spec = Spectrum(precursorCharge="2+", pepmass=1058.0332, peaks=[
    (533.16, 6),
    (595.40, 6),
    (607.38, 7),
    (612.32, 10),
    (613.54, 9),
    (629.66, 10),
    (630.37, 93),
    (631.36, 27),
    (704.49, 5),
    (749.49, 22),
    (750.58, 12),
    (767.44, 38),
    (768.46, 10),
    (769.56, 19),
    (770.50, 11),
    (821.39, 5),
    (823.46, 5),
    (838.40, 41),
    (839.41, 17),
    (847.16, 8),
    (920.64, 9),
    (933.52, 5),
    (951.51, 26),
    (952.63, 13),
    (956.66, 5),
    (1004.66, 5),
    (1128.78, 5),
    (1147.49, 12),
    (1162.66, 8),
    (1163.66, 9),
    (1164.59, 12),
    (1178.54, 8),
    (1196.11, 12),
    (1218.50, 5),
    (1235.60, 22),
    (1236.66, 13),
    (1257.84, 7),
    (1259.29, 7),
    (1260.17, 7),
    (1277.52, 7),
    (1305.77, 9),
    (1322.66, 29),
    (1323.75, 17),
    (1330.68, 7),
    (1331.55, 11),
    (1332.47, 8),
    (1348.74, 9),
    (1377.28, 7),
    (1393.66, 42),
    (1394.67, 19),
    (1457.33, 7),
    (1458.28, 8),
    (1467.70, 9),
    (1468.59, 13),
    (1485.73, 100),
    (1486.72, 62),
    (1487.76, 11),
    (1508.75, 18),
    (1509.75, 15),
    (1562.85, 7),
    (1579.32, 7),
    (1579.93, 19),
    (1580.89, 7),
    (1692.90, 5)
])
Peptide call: GFAFLADASGNLLAHPSNQGK
Match confidence: confident, 99%
Modified residues: none | Formula: C94H143N27O29 | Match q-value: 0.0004 | Protein: Methyl-accepting chemotaxis protein McpC (mcpC, P54576) | Precursor neutral mass: 2114.052 Da | Residues the ladder does not order: G1-A3, N11-L12, P16-K21
Marked peaks: [(630.37, "y6"), (767.44, "y7"), (838.40, "y8"), (951.51, "y9"), (1178.54, "y11"), (1235.60, "y12"), (1322.66, "y13"), (1393.66, "y14"), (1508.75, "y15"), (1579.93, "y16"), (1692.90, "y17"), (847.16, "y17^2"), (920.64, "y18^2"), (607.38, "b6"), (1164.59, "b12"), (1277.52, "b13"), (1348.74, "b14"), (1485.73, "b15"), (612.32, "y6-H2O"), (821.39, "y8-NH3"), (933.52, "y9-H2O"), (1562.85, "y16-NH3"), (704.49, "b7-H2O"), (1147.49, "b12-NH3"), (1330.68, "b14-H2O"), (1467.70, "b15-H2O"), (631.36, "y6 iso1"), (768.46, "y7 iso1"), (839.41, "y8 iso1"), (952.63, "y9 iso1"), (1236.66, "y12 iso1"), (1323.75, "y13 iso1"), (1394.67, "y14 iso1"), (1486.72, "b15 iso1"), (1509.75, "y15 iso1"), (1580.89, "y16 iso1")]

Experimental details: The sample material stems from Bacillus subtilis subsp. subtilis str. 168. Conditions of this sample: strain: 168; material: cells; medium: LB; extract: anti-FLAG affinity pull-down, in-gel tryptic digest. Cleavage enzyme: trypsin. Acquisition was done on Q Exactive Plus. The fragment scans are low resolution (about ±0.5 m/z).